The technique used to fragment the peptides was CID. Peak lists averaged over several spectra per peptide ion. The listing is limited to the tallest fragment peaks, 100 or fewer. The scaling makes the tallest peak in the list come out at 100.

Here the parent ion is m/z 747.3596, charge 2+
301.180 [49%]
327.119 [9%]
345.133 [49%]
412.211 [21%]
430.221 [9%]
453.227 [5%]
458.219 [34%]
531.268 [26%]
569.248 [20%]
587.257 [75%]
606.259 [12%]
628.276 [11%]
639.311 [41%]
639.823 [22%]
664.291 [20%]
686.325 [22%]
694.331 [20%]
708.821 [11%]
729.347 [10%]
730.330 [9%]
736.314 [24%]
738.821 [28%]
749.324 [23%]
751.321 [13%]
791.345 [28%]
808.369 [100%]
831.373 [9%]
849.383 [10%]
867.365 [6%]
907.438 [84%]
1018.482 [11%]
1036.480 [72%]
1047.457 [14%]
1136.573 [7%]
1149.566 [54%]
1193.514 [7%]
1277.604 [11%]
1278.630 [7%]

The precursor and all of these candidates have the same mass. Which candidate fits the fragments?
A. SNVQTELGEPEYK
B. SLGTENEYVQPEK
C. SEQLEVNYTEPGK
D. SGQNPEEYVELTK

C
The number of matched b and y ions is 0 for A, 0 for B, 15 for C and 0 for D.

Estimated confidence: 0.99
Labelled peaks: 301.180 -> y3, 430.221 -> y4, 531.268 -> y5, 694.331 -> y6, 808.369 -> y7, 907.438 -> y8, 1036.480 -> y9, 1149.566 -> y10, 1277.604 -> y11, 639.311 -> y11++, 345.133 -> b3, 458.219 -> b4, 587.257 -> b5, 686.325 -> b6, 1193.514 -> b10, 412.211 -> y4-H2O, 791.345 -> y7-NH3, 1018.482 -> y9-H2O, 327.119 -> b3-H2O, 569.248 -> b5-H2O, 1047.457 -> b9-NH3, 738.821 -> parent-NH3++, 639.823 -> y11++ M+1